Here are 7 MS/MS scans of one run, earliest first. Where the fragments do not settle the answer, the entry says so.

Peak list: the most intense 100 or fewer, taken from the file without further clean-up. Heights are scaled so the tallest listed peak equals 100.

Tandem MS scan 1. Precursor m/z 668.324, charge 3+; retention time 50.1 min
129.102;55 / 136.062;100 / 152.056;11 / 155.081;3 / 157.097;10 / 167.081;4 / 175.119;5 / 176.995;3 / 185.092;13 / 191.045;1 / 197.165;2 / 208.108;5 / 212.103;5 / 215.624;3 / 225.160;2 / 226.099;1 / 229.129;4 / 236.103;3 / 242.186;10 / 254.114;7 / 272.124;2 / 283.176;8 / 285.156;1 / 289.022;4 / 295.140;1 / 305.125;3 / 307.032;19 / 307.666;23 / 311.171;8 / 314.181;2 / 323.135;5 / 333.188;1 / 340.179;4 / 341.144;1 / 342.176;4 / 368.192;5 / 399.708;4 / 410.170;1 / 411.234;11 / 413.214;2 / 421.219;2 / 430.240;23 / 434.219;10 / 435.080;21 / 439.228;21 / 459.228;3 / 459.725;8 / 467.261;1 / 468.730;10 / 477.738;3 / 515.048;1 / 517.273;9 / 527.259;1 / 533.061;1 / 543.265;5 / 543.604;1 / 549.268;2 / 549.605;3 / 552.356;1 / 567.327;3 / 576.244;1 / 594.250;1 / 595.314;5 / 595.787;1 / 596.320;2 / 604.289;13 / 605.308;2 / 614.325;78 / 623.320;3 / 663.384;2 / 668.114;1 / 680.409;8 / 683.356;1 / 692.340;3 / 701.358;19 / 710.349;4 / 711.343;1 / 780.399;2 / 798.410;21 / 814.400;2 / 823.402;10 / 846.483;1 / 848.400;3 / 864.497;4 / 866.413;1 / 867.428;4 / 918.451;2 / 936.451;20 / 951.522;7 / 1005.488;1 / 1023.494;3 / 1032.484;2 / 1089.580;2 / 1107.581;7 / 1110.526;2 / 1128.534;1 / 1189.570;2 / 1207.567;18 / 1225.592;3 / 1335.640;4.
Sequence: LKPGGVGAPSSSS(ph)PSPSPSAR - probable, 95%
Source protein: Symplekin (SYMPK, Q92797)
Measured neutral mass: 2001.950 Da
Marked peaks: {"175.119": "y1", "212.103": "int. PGG", "215.624": "y4^2", "225.160": "b2-NH3", "229.129": "y2-NH3", "242.186": "b2", "254.114": "int. PSS-H2O", "272.124": "int. PSS", "283.176": "int. KPG", "285.156": "int. GVGA", "307.666": "y6^2", "311.171": "int. PGGV", "333.188": "y3", "342.176": "y7-H2O^2", "368.192": "int. PGGVG", "399.708": "y8^2", "413.214": "y4-NH3", "430.240": "y4", "434.219": "y9-H3PO4^2", "439.228": "int. PGGVGA", "467.261": "b11-H2O^2", "477.738": "y10-H3PO4^2", "517.273": "y5", "552.356": "b6", "614.325": "y6", "663.384": "b8-NH3", "680.409": "b8", "701.358": "y7", "780.399": "y8-H2O", "798.410": "y8", "846.483": "b10-H2O", "864.497": "b10", "867.428": "y9-H3PO4", "951.522": "b11", "1107.581": "b13-H3PO4", "1128.534": "y12-H3PO4"}

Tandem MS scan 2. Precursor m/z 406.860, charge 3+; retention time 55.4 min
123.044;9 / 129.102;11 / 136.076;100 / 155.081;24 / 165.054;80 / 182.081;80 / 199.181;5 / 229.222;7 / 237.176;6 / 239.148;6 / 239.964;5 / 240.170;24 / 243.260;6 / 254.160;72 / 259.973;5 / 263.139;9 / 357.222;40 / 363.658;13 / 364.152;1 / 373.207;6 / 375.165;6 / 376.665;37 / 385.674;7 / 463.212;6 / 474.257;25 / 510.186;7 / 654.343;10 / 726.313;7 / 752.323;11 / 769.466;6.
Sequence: RPHT(ph)PTPGIY - uncertain, 40%; else RPHTPT(ph)PGIY - outside chance, 10%
The fragments leave the site open.
Measured neutral mass: 1217.558 Da
Marked peaks for the leading candidate: {"136.076": "immonium Y", "155.081": "int. PG", "182.081": "y1", "254.160": "b2", "373.207": "b3-H2O", "376.665": "b6-H2O^2", "385.674": "b6^2", "474.257": "b4-H3PO4", "752.323": "b6-H2O"}

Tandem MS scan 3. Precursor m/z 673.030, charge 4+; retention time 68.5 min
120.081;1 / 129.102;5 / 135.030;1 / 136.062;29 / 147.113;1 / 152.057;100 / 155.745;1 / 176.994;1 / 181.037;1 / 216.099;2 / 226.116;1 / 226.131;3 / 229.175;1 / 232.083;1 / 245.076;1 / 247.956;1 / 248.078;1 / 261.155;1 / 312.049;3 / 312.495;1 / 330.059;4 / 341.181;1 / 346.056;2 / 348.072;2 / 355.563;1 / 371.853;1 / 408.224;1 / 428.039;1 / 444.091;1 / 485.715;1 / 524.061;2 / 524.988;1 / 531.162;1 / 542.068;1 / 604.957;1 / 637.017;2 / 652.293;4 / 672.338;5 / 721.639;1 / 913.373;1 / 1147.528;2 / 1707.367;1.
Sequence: SQEEPKDTFEHDPS(ph)ESIDEFNK at M+1 - uncertain, 45%; else SQEEPKDTFEHDPSES(ph)IDEFNK at M+1 - outside chance, 35%; else SQEEPKDT(ph)FEHDPSESIDEFNK at M+1 - outside chance, 5%
The fragments leave the site open.
Source protein: Bcl-2-associated transcription factor 1 (BCLAF1, Q9NYF8)
Measured neutral mass: 2688.091 Da (M+1 peak)
Marked peaks for the leading candidate: {"120.081": "immonium F", "129.102": "y1-H2O", "147.113": "y1", "216.099": "b2", "261.155": "y2", "408.224": "y3", "652.293": "y5", "913.373": "b16-H3PO4^2", "1147.528": "y10-H3PO4"}

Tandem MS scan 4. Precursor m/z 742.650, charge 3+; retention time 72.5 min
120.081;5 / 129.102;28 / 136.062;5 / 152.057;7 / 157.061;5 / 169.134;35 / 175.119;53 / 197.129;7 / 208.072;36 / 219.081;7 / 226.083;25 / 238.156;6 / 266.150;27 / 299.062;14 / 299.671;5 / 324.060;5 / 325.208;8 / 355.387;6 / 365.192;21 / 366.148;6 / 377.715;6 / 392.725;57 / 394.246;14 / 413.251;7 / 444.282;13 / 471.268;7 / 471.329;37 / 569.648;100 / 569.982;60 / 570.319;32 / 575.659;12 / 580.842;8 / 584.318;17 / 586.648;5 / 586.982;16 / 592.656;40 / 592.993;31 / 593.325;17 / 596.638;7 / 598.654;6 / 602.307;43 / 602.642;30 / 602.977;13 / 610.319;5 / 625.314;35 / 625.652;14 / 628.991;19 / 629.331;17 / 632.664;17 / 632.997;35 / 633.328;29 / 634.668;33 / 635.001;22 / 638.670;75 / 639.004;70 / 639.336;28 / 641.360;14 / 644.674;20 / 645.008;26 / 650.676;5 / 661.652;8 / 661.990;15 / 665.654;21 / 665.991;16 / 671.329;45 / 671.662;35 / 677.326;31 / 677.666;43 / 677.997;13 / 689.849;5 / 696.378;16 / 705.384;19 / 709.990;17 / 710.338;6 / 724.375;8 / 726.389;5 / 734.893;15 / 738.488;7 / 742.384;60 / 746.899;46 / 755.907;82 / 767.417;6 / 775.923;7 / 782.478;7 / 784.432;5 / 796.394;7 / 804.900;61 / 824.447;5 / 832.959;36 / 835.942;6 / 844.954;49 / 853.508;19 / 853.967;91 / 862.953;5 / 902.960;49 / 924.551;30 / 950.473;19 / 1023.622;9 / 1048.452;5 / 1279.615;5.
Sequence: S(ph)SS(ph)PVTELASRS(ph)PIRQDR - favoured, 65%; else SS(ph)S(ph)PVTELASRS(ph)PIRQDR - outside chance, 25%; else S(ph)SS(ph)PVTELAS(ph)RSPIRQDR - outside chance, 5%
The fragments leave the site open.
Source protein: Serine/arginine repetitive matrix protein 2 (SRRM2, Q9UQ35)
Measured neutral mass: 2224.928 Da
Marked peaks for the leading candidate: {"157.061": "b2-H3PO4", "175.119": "y1", "324.060": "b3-H3PO4", "392.725": "y6^2", "584.318": "y10-H3PO4^2", "602.307": "y15^3", "602.642": "y15^3 iso1", "602.977": "y15^3 iso2", "689.849": "y11^2", "705.384": "y12-H3PO4^2", "709.990": "precursor-H3PO4^3", "755.907": "y13-H3PO4^2", "767.417": "y6-NH3", "784.432": "y6", "796.394": "y13-NH3^2", "804.900": "y13^2", "853.967": "y15-H3PO4^2", "902.960": "y15^2"}

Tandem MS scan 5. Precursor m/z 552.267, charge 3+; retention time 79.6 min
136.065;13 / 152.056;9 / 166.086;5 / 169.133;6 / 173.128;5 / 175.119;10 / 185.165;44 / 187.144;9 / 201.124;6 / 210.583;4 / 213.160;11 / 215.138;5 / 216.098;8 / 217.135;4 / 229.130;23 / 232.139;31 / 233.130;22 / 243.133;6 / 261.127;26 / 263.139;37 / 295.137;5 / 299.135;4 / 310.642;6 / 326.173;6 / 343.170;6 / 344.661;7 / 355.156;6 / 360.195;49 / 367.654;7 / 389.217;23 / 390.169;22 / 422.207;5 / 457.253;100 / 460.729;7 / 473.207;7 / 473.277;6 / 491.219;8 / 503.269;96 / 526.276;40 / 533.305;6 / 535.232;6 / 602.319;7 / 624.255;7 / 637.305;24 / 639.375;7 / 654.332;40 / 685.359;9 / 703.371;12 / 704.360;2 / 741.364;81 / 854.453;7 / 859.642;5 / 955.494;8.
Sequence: LVM(ox)LETLSQS(ph)PQGR - secure, 99%
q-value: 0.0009
Source protein: Poly(rC)-binding protein 1 (PCBP1, Q15365)
Measured neutral mass: 1653.779 Da
Marked peaks: {"173.128": "int. LS-CO", "175.119": "y1", "185.165": "a2", "187.144": "int. TL-CO", "201.124": "int. LS", "213.160": "b2", "215.138": "int. TL", "216.098": "int. SQ", "229.130": "y4^2", "232.139": "y2", "233.130": "int. M(ox)L-CO", "243.133": "int. LE", "261.127": "int. M(ox)L", "343.170": "y3-NH3", "360.195": "b3", "367.654": "y6-H2O^2", "390.169": "int. M(ox)LE", "457.253": "y4", "473.277": "b4", "491.219": "int. M(ox)LET", "526.276": "y5-H3PO4", "602.319": "b5", "624.255": "y5", "639.375": "b6-CH4SO", "654.332": "y6-H3PO4", "685.359": "b6-H2O", "703.371": "b6", "741.364": "y7-H3PO4", "854.453": "y8-H3PO4", "955.494": "y9-H3PO4"}

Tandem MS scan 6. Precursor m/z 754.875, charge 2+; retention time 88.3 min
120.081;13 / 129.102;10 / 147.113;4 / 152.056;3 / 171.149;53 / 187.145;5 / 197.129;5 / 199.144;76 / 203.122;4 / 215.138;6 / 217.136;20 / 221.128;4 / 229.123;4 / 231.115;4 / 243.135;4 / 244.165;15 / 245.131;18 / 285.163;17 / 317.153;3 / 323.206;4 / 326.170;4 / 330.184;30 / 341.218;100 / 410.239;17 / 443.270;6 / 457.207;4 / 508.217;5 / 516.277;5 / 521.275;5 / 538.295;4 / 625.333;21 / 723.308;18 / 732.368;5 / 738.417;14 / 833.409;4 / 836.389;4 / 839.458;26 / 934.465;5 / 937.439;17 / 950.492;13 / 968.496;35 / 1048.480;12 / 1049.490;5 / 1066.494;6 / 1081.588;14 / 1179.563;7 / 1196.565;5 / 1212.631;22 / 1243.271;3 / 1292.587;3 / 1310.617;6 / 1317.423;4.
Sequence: VVMLETLSQS(ph)PPK - secure, 99%
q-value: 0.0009
Source protein: Poly(rC)-binding protein 2 (PCBP2, Q15366)
Measured neutral mass: 1507.735 Da
Marked peaks: {"129.102": "y1-H2O", "147.113": "y1", "171.149": "a2", "187.145": "int. TL-CO", "197.129": "int. TL-H2O", "199.144": "b2", "203.122": "int. VM-CO", "215.138": "int. TL", "217.136": "int. ML-CO", "231.115": "int. VM", "243.135": "int. LE", "244.165": "y2", "245.131": "int. ML", "323.206": "y3-H2O", "330.184": "b3", "341.218": "y3", "410.239": "y4-H3PO4", "443.270": "b4", "508.217": "y4", "538.295": "y5-H3PO4", "625.333": "y6-H3PO4", "723.308": "y6", "738.417": "y7-H3PO4", "836.389": "y7", "839.458": "y8-H3PO4", "937.439": "y8", "968.496": "y9-H3PO4", "1048.480": "y9-H2O", "1049.490": "y9-H2O iso1", "1081.588": "y10-H3PO4", "1179.563": "y10", "1212.631": "y11-H3PO4", "1292.587": "y11-H2O", "1310.617": "y11"}

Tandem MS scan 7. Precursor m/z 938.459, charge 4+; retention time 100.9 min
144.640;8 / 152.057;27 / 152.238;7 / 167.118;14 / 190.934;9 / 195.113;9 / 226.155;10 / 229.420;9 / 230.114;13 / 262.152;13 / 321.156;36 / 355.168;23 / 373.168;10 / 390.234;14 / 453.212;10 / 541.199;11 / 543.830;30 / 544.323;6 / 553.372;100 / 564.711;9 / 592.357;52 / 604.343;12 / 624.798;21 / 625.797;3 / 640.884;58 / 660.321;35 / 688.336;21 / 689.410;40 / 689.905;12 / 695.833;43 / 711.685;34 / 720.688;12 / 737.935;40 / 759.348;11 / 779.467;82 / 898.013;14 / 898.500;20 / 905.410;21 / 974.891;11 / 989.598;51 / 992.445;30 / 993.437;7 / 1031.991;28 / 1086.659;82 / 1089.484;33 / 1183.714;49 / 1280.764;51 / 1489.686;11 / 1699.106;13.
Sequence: KPSKYPLC(cam)SADAAVSTT(ph)PPGS(ph)PPPPPPLPEPPVLK at M+1 - outside chance, 35%; else KPSKYPLC(cam)SADAAVS(ph)TTPPGS(ph)PPPPPPLPEPPVLK at M+1 - outside chance, 15%; else KPSKYPLC(cam)S(ph)ADAAVSTTPPGS(ph)PPPPPPLPEPPVLK at M+1 - outside chance, 10%; else KPSKYPLC(cam)SADAAVST(ph)TPPGS(ph)PPPPPPLPEPPVLK at M+1 - outside chance, 5%
The fragments leave the site open.
Measured neutral mass: 3749.807 Da (M+1 peak)
Marked peaks for the leading candidate: {"167.118": "int. PP-CO", "195.113": "int. PP", "226.155": "b2", "390.234": "y7^2", "543.830": "y10^2", "553.372": "y5", "592.357": "y11^2", "604.343": "b5", "640.884": "y12^2", "689.410": "y13^2", "737.935": "y14^2", "779.467": "y7", "898.013": "y18-H3PO4^2", "989.598": "y9", "1086.659": "y10", "1089.484": "b21-H3PO4^2", "1183.714": "y11", "1280.764": "y12"}

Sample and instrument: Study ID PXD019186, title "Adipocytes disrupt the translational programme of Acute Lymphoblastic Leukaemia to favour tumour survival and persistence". The sample analysed here came from Homo sapiens. The study asks how bone marrow adipocytes change the signalling of acute lymphoblastic leukaemia cells. Nalm-6 cells were co-cultured with 3T3-L1 adipocytes or pre-adipocytes for 24 or 72 h, then profiled by label-free phosphoproteomics. There were two biological replicates per condition, each injected twice. The sample: strain: Nalm-6; material: leukaemia cells isolated from co-culture; health: acute lymphoblastic leukaemia; medium: RPMI 1640 with 10% FBS; extract: phosphopeptides (TiO2 enrichment). The digest was prepared with trypsin. Measured on Q Exactive.